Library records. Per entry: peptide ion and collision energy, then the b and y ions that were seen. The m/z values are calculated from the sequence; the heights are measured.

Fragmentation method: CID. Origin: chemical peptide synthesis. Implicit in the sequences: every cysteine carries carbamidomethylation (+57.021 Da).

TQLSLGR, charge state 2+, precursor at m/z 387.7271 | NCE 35
(230.114,520) b2,
(232.140,30) y2,
(337.203,20) y6++,
(343.198,150) b3,
(345.224,40) y3,
(430.230,10) b4,
(432.257,300) y4,
(545.341,1000) y5

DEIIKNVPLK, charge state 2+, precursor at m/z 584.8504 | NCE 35
(245.077,530) b2,
(285.684,10) y5++,
(349.732,20) y6++,
(357.250,30) y3,
(358.161,490) b3,
(406.274,60) y7++,
(406.729,10) b7++,
(455.256,10) b8++,
(456.318,20) y4,
(462.816,700) y8++,
(471.245,390) b4,
(511.798,60) b9++,
(527.337,350) y9++,
(570.361,30) y5,
(698.456,930) y6,
(811.540,1000) y7,
(812.451,210) b7,
(909.504,10) b8,
(924.624,220) y8,
(1022.588,20) b9

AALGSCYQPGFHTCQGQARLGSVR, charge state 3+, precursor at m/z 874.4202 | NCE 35
(400.219,10) b5,
(472.275,20) y9++,
(531.325,10) y5,
(536.305,10) y10++,
(560.250,20) b6,
(616.320,40) y11++,
(666.844,100) y12++,
(687.426,10) y6,
(723.313,20) b7,
(735.373,160) y13++,
(808.907,40) y14++,
(837.418,80) y15++,
(839.859,40) b15++,
(851.372,180) b8,
(885.944,1000) y16++,
(886.522,160) y8,
(932.399,30) b17++,
(949.974,250) y17++,
(1031.505,340) y18++,
(1102.510,30) b20++,
(1111.521,280) y19++,
(1152.514,30) b11,
(1155.037,210) y20++,
(1174.537,70) b22++,
(1183.547,410) y21++,
(1224.071,40) b23++,
(1240.089,70) y22++,
(1289.573,20) b12

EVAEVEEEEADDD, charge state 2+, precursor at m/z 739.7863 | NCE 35
(229.118,30) b2,
(249.072,197) y2,
(300.155,91) b3,
(364.099,258) y3,
(429.198,242) b4,
(435.136,394) y4,
(528.266,893) b5,
(564.178,591) y5,
(657.309,984) b6,
(693.221,666) y6,
(786.352,818) b7,
(822.264,863) y7,
(915.394,757) b8,
(951.306,970) y8,
(1044.437,1000) b9,
(1050.375,500) y9,
(1115.474,636) b10,
(1179.417,182) y10,
(1230.501,409) b11,
(1345.528,106) b12,
(1349.523,30) y12

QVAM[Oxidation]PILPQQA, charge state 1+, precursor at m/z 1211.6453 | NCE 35
(443.225,530) y4,
(446.207,30) b4,
(556.309,240) y5,
(656.344,90) b6,
(766.446,660) y7,
(769.428,1000) b7,
(913.481,170) y8,
(984.518,120) y9,
(994.539,110) b9,
(1083.587,30) y10,
(1122.598,290) b10

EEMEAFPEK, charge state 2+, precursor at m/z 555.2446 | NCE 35
(259.092,30) b2,
(260.642,110) y4++,
(276.155,20) y2,
(296.160,30) y5++,
(373.208,1000) y3,
(390.133,10) b3,
(426.202,180) y7++,
(519.176,20) b4,
(520.277,710) y4,
(590.213,30) b5,
(591.314,400) y5,
(720.356,260) y6,
(737.281,50) b6,
(851.397,110) y7